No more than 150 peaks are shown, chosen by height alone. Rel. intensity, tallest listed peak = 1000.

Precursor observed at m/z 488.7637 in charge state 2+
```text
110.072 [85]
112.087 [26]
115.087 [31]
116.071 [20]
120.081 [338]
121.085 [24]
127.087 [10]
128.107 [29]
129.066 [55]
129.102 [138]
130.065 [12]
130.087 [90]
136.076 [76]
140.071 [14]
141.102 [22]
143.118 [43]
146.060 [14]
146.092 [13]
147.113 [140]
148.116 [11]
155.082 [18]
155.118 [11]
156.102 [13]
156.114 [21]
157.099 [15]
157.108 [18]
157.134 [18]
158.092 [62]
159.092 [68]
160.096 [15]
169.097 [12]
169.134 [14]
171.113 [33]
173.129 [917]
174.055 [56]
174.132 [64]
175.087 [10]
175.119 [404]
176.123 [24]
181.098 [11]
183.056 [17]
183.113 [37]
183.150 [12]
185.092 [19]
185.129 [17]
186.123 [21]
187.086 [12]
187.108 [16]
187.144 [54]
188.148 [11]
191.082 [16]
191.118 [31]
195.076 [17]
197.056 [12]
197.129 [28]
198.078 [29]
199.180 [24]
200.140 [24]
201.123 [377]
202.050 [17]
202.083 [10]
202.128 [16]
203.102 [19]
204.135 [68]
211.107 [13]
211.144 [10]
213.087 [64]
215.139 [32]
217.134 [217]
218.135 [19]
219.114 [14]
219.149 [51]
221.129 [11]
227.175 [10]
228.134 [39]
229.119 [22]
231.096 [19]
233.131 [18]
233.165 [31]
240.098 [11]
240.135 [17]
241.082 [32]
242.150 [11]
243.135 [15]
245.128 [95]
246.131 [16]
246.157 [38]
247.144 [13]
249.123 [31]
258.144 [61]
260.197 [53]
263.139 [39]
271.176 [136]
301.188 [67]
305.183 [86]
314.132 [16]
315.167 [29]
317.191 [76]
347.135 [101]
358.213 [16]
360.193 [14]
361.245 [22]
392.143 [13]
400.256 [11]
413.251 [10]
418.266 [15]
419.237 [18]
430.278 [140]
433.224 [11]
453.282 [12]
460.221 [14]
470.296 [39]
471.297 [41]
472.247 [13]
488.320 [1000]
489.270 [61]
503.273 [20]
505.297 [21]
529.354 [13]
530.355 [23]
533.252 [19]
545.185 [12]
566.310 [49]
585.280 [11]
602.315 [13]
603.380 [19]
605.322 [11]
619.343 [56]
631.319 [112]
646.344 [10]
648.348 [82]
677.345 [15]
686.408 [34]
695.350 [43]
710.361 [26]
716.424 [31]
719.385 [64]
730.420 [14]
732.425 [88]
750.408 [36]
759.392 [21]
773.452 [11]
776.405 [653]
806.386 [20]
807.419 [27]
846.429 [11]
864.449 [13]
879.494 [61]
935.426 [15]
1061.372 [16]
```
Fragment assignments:
173.129	a2
776.405	y7
175.119	y1
201.123	b2
430.278	y4
631.319	y5-NH3
347.135	internal-GAW(diox)
648.348	y5
317.191	y3
159.092	W immonium
174.132	a2 isotope
719.385	y6
158.092	y1-NH3
258.144	b3
129.066	internal-GA
143.118	internal-LG-CO
246.157	y2
183.113	b2-H2O
171.113	internal-LG
112.087	R-NH3 immonium
176.123	y1 isotope
157.134	internal-LA-CO
157.108	y1-H2O
185.129	internal-LA
240.135	b3-H2O
202.128	b2 isotope
160.096	W immonium isotope
360.193	y6 2+
460.221	internal-LGAW(diox)
242.150	internal-LGA
413.251	y4-NH3
Best candidate: SLGAW(diox)LAAR (confidence 90%)
Chemical formula: C43H69N13O13 | Mass error: -1.0 ppm | Bonds covered: 7 of 8 | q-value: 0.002 | Neutral mass: 975.513 Da | Residues the ladder does not order: S1-L2

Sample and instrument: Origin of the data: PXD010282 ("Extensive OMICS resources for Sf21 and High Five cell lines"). Organisms in this study: Spodoptera frugiperda and Trichoplusia ni. Sample details: strain: Sf21; material: cells; extract: tryptic peptides, high pH reversed-phase prefractionated; method: MaxQuant Andromeda peak list, HCD FTMS. The proteins had been digested by trypsin. The peak lists were processed by MaxQuant, which moves fragments of known charge to their 1+ m/z.